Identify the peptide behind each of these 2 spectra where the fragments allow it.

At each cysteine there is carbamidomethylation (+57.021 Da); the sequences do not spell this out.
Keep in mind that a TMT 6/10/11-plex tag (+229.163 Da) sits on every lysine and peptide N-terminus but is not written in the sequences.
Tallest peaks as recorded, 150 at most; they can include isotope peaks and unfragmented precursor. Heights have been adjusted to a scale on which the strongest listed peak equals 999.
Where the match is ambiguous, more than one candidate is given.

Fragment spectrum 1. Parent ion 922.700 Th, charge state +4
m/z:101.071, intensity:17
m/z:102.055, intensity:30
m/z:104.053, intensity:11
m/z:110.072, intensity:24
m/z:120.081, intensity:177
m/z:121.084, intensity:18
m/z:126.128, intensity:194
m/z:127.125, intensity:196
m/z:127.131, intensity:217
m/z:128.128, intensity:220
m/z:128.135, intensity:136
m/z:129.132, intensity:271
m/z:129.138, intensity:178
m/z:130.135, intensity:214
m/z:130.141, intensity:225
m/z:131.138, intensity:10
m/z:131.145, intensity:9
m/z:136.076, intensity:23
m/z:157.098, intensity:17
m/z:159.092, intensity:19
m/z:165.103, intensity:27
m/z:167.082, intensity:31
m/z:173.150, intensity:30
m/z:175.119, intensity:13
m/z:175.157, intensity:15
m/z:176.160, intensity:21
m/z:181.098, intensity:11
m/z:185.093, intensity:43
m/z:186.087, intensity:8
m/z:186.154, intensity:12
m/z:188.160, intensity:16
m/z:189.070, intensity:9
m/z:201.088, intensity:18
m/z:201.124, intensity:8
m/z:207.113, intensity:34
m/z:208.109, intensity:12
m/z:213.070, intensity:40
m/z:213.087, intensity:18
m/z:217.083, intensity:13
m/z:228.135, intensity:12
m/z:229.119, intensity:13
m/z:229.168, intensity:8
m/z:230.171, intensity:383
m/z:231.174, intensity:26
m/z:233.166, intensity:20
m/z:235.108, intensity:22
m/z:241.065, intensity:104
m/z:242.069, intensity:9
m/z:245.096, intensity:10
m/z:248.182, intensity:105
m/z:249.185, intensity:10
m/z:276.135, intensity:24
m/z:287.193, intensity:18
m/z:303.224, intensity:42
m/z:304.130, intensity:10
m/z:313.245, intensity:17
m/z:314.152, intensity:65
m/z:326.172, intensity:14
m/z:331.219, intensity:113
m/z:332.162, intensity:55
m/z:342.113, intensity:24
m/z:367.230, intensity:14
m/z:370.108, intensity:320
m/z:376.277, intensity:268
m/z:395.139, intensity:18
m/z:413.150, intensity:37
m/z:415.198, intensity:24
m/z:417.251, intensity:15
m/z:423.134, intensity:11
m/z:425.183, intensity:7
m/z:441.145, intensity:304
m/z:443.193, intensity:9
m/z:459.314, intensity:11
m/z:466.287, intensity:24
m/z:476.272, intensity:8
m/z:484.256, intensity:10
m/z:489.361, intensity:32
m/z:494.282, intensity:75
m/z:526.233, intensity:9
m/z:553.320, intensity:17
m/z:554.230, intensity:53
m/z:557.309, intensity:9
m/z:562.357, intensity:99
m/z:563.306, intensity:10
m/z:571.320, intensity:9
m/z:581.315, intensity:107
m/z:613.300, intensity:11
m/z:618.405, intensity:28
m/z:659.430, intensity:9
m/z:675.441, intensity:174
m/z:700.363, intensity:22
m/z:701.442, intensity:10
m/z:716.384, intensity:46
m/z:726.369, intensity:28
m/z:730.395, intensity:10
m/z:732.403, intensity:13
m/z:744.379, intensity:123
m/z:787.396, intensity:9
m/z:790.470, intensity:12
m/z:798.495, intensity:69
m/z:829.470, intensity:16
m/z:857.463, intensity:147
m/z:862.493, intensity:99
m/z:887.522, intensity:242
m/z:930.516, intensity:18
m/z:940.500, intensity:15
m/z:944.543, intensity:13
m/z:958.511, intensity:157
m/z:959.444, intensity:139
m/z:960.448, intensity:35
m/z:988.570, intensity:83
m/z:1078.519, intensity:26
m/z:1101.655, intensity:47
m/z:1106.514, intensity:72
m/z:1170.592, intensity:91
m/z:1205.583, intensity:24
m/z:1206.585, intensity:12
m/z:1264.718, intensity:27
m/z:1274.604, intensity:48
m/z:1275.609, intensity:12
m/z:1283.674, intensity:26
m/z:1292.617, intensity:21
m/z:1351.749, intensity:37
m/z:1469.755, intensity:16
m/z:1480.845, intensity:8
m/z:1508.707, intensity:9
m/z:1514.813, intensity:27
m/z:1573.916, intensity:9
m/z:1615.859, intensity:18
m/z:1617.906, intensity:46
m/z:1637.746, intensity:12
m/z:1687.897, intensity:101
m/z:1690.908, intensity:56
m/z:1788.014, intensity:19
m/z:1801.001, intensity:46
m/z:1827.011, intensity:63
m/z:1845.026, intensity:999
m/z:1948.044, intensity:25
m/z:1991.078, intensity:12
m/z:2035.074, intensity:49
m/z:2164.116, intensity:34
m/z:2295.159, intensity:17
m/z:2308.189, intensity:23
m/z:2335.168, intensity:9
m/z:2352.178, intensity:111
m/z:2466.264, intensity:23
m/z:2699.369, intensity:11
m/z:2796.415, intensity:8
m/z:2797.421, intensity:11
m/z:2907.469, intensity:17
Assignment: HGFESGDFVSFSEVQGMVELN(deam)GNQPM(ox)EIK (prob. 70%); or HGFESGDFVSFSEVQGMVELNGN(deam)QPM(ox)EIK (prob. 10%); or HGFESGDFVSFSEVQGMVELNGNQPM(ox)EIK via the M+1 peak (prob. 5%)
Deamidation and a 13C precursor both add about 1 Da.
Protein's organism: Homo sapiens
Labelled peaks (first sequence): [(230.171, "whole tag"), (129.132, "reporter ion"), (376.277, "y1"), (130.141, "reporter ion"), (128.128, "reporter ion"), (127.131, "reporter ion"), (130.135, "reporter ion"), (127.125, "reporter ion"), (126.128, "reporter ion"), (129.138, "reporter ion"), (120.081, "Imm-F"), (959.444, "b7"), (128.135, "reporter ion"), (581.315, "y8++"), (862.493, "y5"), (1106.514, "b8"), (798.495, "y5-CH4SO"), (1274.604, "b10-H2O"), (960.448, "b7 M+1"), (489.361, "y2"), (102.055, "Imm-E"), (618.405, "y3"), (231.174, "whole tag M+1"), (1078.519, "a8"), (1205.583, "b9"), (110.072, "Imm-H"), (700.363, "b4"), (1292.617, "b10"), (121.084, "Imm-F M+1"), (101.071, "Imm-Q"), (367.230, "b1"), (1637.746, "b13-H2O"), (1275.609, "b10-H2O M+1"), (1206.585, "b9 M+1"), (104.053, "Imm-M"), (701.442, "y4-CH4SO"), (131.138, "reporter ion"), (787.396, "b5"), (1508.707, "b12-H2O"), (571.320, "b3"), (131.145, "reporter ion")]

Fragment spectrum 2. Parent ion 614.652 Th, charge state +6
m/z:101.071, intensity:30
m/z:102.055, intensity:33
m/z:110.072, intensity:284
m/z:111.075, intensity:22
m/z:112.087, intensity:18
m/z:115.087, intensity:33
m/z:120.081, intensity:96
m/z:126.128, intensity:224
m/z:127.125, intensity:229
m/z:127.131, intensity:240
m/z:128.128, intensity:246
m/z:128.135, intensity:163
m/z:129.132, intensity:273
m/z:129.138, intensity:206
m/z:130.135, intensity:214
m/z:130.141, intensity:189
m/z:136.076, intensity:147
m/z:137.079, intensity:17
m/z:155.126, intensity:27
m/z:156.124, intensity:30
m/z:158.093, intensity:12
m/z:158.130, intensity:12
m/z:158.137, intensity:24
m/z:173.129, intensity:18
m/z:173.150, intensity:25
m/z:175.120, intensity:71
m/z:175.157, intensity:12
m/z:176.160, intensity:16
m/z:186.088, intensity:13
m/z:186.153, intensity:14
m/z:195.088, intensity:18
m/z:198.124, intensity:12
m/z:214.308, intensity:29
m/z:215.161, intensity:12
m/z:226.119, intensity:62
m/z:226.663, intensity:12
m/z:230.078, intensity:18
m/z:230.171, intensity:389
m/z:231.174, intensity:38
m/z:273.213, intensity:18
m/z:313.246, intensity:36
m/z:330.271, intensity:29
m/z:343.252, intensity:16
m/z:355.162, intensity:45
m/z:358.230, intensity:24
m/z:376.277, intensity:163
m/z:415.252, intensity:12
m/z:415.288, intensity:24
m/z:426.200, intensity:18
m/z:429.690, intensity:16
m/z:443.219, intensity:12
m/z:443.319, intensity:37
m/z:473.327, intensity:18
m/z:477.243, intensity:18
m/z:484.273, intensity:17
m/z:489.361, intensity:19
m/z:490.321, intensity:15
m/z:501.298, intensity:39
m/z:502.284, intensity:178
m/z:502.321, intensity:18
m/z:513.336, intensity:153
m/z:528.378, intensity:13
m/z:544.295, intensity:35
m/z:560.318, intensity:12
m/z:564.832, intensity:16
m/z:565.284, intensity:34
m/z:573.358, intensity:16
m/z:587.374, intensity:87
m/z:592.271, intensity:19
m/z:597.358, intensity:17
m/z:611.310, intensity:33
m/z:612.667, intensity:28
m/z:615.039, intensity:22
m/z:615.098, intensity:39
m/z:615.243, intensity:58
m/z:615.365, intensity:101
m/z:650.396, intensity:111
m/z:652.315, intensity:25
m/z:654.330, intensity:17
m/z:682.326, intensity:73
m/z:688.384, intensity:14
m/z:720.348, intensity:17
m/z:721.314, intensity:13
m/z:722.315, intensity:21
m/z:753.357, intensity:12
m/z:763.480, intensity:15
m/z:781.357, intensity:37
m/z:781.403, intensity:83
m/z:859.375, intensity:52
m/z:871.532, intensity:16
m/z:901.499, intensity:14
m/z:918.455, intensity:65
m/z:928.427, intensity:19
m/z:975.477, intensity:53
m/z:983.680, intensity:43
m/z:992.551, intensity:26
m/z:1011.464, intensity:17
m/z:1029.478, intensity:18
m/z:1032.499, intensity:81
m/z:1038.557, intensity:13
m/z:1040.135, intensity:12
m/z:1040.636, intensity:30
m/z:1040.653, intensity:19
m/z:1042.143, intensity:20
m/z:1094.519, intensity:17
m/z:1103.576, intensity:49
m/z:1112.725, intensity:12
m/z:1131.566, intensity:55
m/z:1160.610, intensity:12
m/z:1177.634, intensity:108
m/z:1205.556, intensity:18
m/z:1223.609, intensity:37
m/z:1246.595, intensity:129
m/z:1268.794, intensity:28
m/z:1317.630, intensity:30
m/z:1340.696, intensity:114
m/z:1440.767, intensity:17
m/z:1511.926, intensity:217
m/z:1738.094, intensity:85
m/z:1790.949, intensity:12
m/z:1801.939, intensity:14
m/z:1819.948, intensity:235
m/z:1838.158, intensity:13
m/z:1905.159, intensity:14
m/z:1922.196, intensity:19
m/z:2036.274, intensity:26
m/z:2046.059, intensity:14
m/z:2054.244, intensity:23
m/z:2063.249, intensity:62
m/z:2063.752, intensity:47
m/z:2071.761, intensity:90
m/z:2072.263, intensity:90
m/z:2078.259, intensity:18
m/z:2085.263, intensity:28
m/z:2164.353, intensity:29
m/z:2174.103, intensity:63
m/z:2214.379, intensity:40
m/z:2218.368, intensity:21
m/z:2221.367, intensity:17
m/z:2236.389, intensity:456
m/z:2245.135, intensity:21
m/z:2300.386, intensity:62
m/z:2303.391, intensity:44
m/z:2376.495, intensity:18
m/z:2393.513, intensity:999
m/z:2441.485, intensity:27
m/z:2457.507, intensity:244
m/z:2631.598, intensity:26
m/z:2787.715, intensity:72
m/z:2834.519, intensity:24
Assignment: N(deam)SSYVHGGVDASGKPQEAVYGQNDIHHK (prob. 95%)
Calculated monoisotopic mass: 3681.8744 Da; Backbone bonds with an ion: 15 of 27; Protein's organism: Homo sapiens; Order taken from the database: N1-Y4, S12-V19, G21-Q22, N23-D24
Labelled peaks: [(230.171, "whole tag"), (110.072, "Imm-H"), (129.132, "reporter ion"), (128.128, "reporter ion"), (127.131, "reporter ion"), (127.125, "reporter ion"), (126.128, "reporter ion"), (130.135, "reporter ion"), (129.138, "reporter ion"), (130.141, "reporter ion"), (128.135, "reporter ion"), (376.277, "y1"), (513.336, "y2"), (136.076, "Imm-Y"), (1246.595, "b10"), (1340.696, "y9"), (650.396, "y3"), (1177.634, "y8"), (781.403, "b5"), (1032.499, "b8"), (682.326, "b4"), (918.455, "b6"), (1131.566, "b9"), (975.477, "b7"), (1103.576, "y7-NH3"), (355.162, "internal PQE"), (231.174, "whole tag M+1"), (102.055, "Imm-E"), (1317.630, "b11"), (101.071, "Imm-Q"), (992.551, "y6"), (111.075, "Imm-H M+1"), (426.200, "internal PQEA"), (502.321, "internal SGK"), (137.079, "Imm-Y M+1"), (654.330, "a4"), (573.358, "internal ASGK"), (763.480, "y4"), (1160.610, "y8-NH3")]

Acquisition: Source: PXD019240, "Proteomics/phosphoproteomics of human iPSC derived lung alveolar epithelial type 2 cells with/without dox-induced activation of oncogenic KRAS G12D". Taxonomy: Homo sapiens. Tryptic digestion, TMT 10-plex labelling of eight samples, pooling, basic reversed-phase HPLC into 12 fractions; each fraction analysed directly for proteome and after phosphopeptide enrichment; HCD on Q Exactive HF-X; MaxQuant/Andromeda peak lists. The sample: strain: iPSC line with NKX2-1 GFP and SFTPC tdTomato reporters; material: iPSC-derived alveolar epithelial type 2 cells; genotype: doxycycline-inducible KRAS G12D in AAVS1; extract: whole proteome; tmt mix: doxycycline vs vehicle. Enzyme: trypsin. Mass spectrometer used: Q Exactive HF-X. Note that fragments of known charge are reported as if singly charged.